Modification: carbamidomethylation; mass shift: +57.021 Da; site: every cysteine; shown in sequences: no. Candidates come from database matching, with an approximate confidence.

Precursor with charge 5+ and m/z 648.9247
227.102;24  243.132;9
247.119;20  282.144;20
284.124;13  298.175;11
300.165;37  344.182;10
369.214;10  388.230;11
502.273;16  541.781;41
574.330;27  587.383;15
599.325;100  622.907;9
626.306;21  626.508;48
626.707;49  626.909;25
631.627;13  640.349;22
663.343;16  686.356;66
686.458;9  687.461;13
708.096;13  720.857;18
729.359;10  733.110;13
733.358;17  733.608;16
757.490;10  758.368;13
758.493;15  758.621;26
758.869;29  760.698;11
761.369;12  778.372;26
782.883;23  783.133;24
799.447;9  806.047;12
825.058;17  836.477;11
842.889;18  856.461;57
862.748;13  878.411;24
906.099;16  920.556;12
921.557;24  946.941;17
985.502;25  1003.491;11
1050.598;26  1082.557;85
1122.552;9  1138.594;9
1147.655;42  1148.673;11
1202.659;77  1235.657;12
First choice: LPTTLELGHCIIHAEN(deam)DDKPEGLSPNVNR
How sure: 99%
Calculated mass: 3239.5881 Da
Precursor mass error: -0.3 ppm
Intensity explained: 59%
Cleavages seen: 20 of 28
Assigned peaks: 599.325 [y5] | 1082.557 [y10] | 686.356 [y6] | 856.461 [y8] | 626.707 [y28(5+) 13C2] | 626.508 [y28(5+) 13C] | 541.781 [y10(2+)] | 300.165 [y5(2+)] | 778.372 [y14(2+)] | 626.909 [y28(5+) 13C3] | 985.502 [y9] | 227.102 [internal-PE] | 878.411 [y16(2+)] | 626.306 [y28(5+)] | 842.889 [y15(2+)] | 720.857 [y13(2+)] | 946.941 [y17(2+)] | 825.058 [y22(3+)] | 502.273 [y4] | 663.343 [y12(2+)] | 284.124 [internal-PEG] | 631.627 [y17(3+)] | 862.748 [y23(3+)] | 806.047 [y21(3+)] | 1235.657 [b11] | 298.175 [internal-LSP] | 388.230 [y3] | 1003.491 [y18(2+)] | 344.182 [internal-TLE] | 799.447 [y7] | 1122.552 [b10] | 243.132 [internal-LE]

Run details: Digestion protease: trypsin.